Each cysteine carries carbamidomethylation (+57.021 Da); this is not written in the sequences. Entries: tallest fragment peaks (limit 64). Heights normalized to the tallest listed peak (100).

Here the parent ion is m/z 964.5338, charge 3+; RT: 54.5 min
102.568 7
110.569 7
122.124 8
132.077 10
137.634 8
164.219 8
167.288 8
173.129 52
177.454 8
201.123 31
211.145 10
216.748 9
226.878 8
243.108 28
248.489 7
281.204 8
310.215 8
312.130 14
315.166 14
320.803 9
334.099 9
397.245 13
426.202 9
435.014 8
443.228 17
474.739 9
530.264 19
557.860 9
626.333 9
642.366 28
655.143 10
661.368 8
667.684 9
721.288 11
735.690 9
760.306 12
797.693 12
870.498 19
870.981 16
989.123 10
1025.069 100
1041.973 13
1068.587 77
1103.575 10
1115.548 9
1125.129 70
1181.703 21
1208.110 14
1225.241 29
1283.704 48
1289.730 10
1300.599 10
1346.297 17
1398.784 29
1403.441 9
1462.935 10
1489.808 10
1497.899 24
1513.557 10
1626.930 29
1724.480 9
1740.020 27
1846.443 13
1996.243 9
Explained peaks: 661.368 y5; 1283.704 y11; 642.366 y11^2; 1025.069 y18^2; 1068.587 y19^2 +S; 1125.129 y20^2 +L; 201.123 b2 +TV; 315.166 b3 +N; 443.228 b4 +Q; 530.264 b5 +S; 426.202 b4-17; 173.129 a2; 211.145 PL internal; 243.108 NQ internal; 310.215 PLV internal; 397.245 SPLV internal
Possible sequences:
1) TVNQSLLSPLVLEVDPNIQAVRTQEK, probability 90%
From protein: Keratin, type II cytoskeletal 8 (KRT8, P05787) | Location: 67-92 | Species: Homo sapiens | Neutral mass: 2890.580 Da

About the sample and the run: The material is from Homo sapiens. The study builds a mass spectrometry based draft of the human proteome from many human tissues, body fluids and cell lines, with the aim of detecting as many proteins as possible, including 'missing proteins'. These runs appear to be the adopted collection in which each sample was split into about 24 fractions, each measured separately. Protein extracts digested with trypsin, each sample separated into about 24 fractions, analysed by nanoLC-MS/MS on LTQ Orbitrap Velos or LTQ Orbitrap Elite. Fragmentation | HCD.